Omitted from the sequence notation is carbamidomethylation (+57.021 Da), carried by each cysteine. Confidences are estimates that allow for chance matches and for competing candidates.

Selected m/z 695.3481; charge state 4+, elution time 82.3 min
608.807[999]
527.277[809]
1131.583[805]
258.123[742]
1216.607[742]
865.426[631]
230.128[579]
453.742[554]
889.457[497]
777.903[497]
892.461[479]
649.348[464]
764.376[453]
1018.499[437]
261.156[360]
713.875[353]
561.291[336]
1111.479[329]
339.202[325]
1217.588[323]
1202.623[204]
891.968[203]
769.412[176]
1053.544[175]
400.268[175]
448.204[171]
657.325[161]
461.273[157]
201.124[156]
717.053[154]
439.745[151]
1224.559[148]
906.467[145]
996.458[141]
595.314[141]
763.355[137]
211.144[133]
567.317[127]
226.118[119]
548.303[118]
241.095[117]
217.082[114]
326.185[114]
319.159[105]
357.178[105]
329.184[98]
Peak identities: [(261.156, "y2"), (461.273, "y4"), (548.303, "y5"), (649.348, "y6"), (764.376, "y7"), (865.426, "y8"), (996.458, "y9"), (1111.479, "y10"), (1224.559, "y11"), (769.412, "b7"), (906.467, "b8"), (453.742, "b8++"), (1053.544, "b9"), (527.277, "b9++"), (1216.607, "b10"), (608.807, "b10++"), (657.325, "b11++"), (713.875, "b12++"), (777.903, "b13++"), (891.968, "b15++"), (889.457, "b8-NH3"), (201.124, "int(SI)"), (211.144, "int(PL)"), (217.082, "int(TD)"), (339.202, "int(PLQ)"), (357.178, "int(QLD)")]
Candidate sequences:
- LREALGEHFYPLQLDMTDTSSINK (prob. 99%)
PTMs: none; Elemental formula: C122H192N32O40S; Monoisotopic mass: 2777.3694 Da; Intensity explained: 62%; Cleavages seen: 15 of 23; Protein match: Oxidoreductase, short-chain dehydrogenase/reductase (SMU_1040c, Q8DUA3); Position in protein: 42-65; Measured neutral mass: 2777.363 Da; Stretches of unproven order: L1-E7, S21-I22, N23-K24

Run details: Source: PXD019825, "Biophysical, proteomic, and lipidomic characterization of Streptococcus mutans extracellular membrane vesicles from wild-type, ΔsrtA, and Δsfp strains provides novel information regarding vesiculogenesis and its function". Sample source (organism): Streptococcus mutans serotype C. Sample conditions: material: cytoplasmic membrane; medium: Terleckyj defined medium; genotype: srtA deletion. Digested with trypsin. MS/MS acquired on Q Exactive HF.